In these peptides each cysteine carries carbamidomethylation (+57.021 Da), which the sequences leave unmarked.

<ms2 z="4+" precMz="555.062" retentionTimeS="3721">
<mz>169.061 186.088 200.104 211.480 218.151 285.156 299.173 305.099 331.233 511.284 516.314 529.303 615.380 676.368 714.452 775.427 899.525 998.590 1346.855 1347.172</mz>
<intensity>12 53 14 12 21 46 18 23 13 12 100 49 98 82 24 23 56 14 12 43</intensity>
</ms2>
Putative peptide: KGETIFVSSAAGAVGQVVGQIAK
Certainty: good
Modified residues: none | Elemental formula: C98H165N27O31 | Theoretical neutral mass: 2216.2165 Da | Explained intensity: 86% | Protein: Dehydrogenase FUB6 (SMACR_05844, A0A8S8ZIN7) | Residues the ladder does not order: K1-I5, S8-A13, G15-Q16, G19-Q20, A22-K23
Fragment assignments: {"186.088": "internal-GQ", "200.104": "internal-AAG", "218.151": "y2", "285.156": "internal-VGQ", "299.173": "internal-GQI", "331.233": "y3", "511.284": "b5-H2O", "516.314": "y5", "529.303": "b5", "615.380": "y6", "676.368": "b6", "714.452": "y7", "775.427": "b7", "899.525": "y9", "998.590": "y10"}

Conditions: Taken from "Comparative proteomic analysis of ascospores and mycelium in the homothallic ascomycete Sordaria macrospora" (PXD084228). The specimen is from Sordaria macrospora. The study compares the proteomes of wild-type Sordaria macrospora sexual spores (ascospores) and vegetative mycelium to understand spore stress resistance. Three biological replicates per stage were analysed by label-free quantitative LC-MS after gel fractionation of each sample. Recorded for this sample: genotype: wild type; medium: SWG medium. Proteolytic enzyme: trypsin. Acquisition: HCD on Q Exactive HF.